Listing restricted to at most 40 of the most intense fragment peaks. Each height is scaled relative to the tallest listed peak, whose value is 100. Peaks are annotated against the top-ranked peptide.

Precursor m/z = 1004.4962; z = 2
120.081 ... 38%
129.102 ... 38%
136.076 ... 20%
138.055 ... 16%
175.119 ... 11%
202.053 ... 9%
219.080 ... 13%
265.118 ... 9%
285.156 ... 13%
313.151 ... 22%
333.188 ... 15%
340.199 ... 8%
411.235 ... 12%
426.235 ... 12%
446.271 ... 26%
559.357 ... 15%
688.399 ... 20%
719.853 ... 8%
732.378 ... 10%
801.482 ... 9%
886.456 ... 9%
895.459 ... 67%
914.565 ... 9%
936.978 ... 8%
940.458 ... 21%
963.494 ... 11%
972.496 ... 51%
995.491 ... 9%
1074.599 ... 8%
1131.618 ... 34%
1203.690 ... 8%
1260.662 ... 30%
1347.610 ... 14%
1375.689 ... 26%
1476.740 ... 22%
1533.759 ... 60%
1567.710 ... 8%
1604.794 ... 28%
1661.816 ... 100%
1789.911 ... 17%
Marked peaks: 175.119 = y1, 219.080 = b2, 333.188 = y3, 340.199 = b4-CH4SO, 411.235 = b5-CH4SO, 446.271 = y4, 559.357 = y5, 688.399 = y6, 801.482 = y7, 886.456 = y17-H2O++, 895.459 = y17++, 914.565 = y8, 972.496 = p-CH4SO++, 995.491 = p-H2O++, 1074.599 = y9, 1131.618 = y10, 1260.662 = y11, 1375.689 = y12, 1476.740 = y13, 1533.759 = y14, 1604.794 = y15, 1661.816 = y16, 1789.911 = y17
Matches:
- AM[Oxidation]KGAGTDEGC[Carbamidomethyl]LIEILASR: 99%
Formula: C82H142N24O30S2; Intensity explained: 69%; Cleavages seen: 16 of 18; Residues whose order the peaks leave open: A1-M2, A17-S18

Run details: Sampled organism(s): Homo sapiens. Recorded for this sample: clinical group: histologically normal; time: fetal; material: gut; extract: basic reversed-phase peptide fractionation; method: basic reversed-phase fractionation, LTQ Orbitrap Elite; fraction: 21. Digest: trypsin. How were the ions fragmented? By HCD.